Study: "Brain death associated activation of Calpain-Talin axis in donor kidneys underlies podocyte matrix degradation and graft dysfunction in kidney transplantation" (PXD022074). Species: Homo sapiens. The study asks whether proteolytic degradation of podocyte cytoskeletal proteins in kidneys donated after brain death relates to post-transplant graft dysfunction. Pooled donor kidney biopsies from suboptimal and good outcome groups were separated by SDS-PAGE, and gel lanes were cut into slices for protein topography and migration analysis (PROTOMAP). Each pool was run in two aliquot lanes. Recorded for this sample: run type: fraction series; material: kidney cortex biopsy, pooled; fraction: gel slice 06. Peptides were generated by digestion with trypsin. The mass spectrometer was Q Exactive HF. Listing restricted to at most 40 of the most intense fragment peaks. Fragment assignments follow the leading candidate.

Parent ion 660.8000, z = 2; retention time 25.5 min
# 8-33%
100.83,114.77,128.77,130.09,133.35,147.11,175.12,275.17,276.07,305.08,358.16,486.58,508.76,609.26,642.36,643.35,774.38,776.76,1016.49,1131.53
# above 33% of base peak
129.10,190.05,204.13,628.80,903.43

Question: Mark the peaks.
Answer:
147.11  y1 +K
275.17  y3 +GA
774.38  y8
903.43  y9 +E
1016.49  y10 +L
508.76  y10++
1131.53  y11 +D
190.05  b1 +[+42.0106]-M[+15.9949]
305.08  b2 +D
129.10  y1-H2O
130.09  y1-NH3
628.80  precursor-CH4SO++
358.16  internal DLE

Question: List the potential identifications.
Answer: [+42.0106]-M[+15.9949]DLEGDRNGGAK (90%)

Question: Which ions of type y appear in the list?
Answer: y1, y3, y8, y9, y10 and y11.

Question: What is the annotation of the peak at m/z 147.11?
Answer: The identity of the m/z 147.11 peak is y1: the last residue (K), charge 1+.

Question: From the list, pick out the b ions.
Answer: b1 and b2.

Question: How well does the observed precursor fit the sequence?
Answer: m/z calculated: 660.7961. Resulting error: +6.0 ppm.